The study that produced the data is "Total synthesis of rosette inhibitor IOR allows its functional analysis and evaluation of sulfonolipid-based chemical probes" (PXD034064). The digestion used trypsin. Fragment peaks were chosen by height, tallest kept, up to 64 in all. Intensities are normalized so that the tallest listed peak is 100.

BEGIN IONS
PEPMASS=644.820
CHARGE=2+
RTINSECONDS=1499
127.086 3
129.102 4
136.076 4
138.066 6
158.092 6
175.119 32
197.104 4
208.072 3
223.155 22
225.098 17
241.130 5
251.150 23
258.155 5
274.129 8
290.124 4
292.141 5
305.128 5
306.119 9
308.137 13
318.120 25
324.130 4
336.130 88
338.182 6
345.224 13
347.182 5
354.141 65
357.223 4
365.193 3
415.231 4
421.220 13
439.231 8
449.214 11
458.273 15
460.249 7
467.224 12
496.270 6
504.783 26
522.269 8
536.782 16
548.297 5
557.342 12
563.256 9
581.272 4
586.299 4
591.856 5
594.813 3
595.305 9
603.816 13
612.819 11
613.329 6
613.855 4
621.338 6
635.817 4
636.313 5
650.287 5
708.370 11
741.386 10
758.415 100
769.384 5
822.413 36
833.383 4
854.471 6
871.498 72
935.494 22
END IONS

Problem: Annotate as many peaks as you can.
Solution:
175.12: y1
421.22: y3
522.27: y4
621.34: y5
708.37: y6
822.41: y7
935.49: y8
536.78: y9²⁺
354.14: b3
467.22: b4
581.27: b5
158.09: y1-NH3
258.16: y2-CH4SO
305.13: y2-NH3
357.22: y3-CH4SO
458.27: y4-CH4SO
557.34: y5-CH4SO
758.42: y7-CH4SO
871.50: y8-CH4SO
504.78: y9-CH4SO²⁺
336.13: b3-H2O
449.21: b4-H2O
563.26: b5-H2O
650.29: b6-H2O
439.23: a4
612.82: precursor-CH4SO²⁺
635.82: precursor-H2O²⁺
197.10: internal-SH-CO
223.16: internal-HL-CO
225.10: internal-SH
251.15: internal-HL
338.18: internal-SHL
365.19: internal-HLN
636.31: precursor-H2O²⁺ isotope

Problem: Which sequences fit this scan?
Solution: ESHLNSVTVM(ox)R (confidence 99%)

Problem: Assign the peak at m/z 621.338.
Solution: Peak at m/z 621.338, assigned y5: the last 5 residues (VTVMR), charge 1+.